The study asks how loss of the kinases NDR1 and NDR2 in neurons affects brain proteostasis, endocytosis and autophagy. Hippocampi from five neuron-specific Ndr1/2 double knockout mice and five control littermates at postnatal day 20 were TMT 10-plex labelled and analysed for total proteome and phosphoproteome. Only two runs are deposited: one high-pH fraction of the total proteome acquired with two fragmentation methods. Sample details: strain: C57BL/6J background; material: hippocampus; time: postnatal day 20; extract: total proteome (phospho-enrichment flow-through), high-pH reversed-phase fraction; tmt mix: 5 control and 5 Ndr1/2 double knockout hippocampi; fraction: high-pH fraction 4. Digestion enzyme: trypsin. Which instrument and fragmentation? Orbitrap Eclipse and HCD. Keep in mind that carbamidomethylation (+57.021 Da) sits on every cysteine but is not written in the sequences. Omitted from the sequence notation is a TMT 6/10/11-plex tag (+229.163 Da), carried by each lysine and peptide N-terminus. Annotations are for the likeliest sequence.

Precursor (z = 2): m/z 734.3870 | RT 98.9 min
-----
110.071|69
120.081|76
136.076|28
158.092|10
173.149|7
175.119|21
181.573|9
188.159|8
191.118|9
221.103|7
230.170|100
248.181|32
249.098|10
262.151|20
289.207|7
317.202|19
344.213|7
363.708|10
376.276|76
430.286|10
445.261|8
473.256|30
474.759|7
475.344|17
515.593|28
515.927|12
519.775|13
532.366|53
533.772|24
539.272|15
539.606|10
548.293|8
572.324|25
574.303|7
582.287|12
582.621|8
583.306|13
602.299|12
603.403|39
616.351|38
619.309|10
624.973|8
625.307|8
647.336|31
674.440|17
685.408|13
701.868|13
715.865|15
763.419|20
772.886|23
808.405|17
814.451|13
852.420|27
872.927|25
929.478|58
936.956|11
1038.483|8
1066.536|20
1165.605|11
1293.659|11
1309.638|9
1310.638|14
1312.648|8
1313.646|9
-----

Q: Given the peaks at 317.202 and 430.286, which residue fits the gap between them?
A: Taking the difference yields 113.084, in agreement with leucine or isoleucine (L/I), residue mass 113.084.

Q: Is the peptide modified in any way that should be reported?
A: Nope.

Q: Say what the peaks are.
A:
175.119  y(1) +R
262.151  y(2) +S
852.420  y(8)
1038.483  y(10) +AD
317.202  b(1) +S
430.286  b(2) +I
616.351  b(4) +AD
763.419  b(5) +F
1293.659  b(11)
158.092  y(1)-NH3
289.207  a(1)
120.081  imm(F)
230.170  intact tag

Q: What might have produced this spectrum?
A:
#1 SIADFVSGAESR 99%
Likely interfering peptide: NEVLEDHVQHNAEQLGAFAAGVK, charge 4, m/z 734.39; its peaks: y(1) 376.276, b(2) 473.256, y(2) 475.344, y(3) 532.366, b(3) 572.324, y(4) 603.403, y(5) 674.440, b(4) 685.408, b(5) 814.451, b(6) 929.478, b(7) 1066.536, b(8) 1165.605